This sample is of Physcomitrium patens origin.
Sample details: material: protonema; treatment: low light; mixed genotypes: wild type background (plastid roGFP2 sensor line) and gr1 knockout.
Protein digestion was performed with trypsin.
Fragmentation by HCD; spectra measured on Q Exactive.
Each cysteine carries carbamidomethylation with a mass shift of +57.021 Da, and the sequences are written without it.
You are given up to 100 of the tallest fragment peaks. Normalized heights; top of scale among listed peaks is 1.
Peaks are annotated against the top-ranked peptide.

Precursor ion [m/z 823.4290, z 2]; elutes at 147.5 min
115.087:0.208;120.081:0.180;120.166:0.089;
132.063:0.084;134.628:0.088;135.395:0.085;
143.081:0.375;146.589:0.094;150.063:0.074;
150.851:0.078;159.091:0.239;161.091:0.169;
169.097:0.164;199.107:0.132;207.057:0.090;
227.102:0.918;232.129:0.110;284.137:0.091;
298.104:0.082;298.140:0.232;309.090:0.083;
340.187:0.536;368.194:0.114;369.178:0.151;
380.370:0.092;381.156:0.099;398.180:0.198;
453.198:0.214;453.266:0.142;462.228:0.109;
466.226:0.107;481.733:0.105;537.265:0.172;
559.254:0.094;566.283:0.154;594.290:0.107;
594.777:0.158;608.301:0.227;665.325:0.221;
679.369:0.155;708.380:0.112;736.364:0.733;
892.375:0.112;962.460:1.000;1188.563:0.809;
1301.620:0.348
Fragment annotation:
| m/z | ion |
|---|---|
| 161.091 | y2 +AA |
| 232.129 | y3 +A |
| 169.097 | b2 +AP |
| 298.140 | b3 +E |
| 369.178 | b4 +A |
| 466.226 | b5 +P |
| 537.265 | b6 +A |
| 608.301 | b7 +A |
| 736.364 | b8 +Q |
| 962.460 | b10 +PE |
| 1188.563 | b12 +PE |
| 1301.620 | b13 +L |
| 143.081 | y2-H2O |
| 199.107 | internal PE-CO |
| 227.102 | internal PE |
| 340.187 | internal PEL |
| 368.194 | internal PAAQ |
| 453.198 | internal PEPE |
| 566.283 | internal PEPEL |
| 594.290 | internal PAAQPE |
| 679.369 | internal PEPELI |
Call: APEAPAAQPEPELIAAA - secure
Mods: none | Chemical formula: C73H116N18O25 | Monoisotopic mass: 1644.8359 Da | Error: +4.6 ppm | From protein: Clathrin light chain (LOC112284605, A0A2K1KB66) | Protein positions: 343-359 | Precursor neutral mass: 1644.843 Da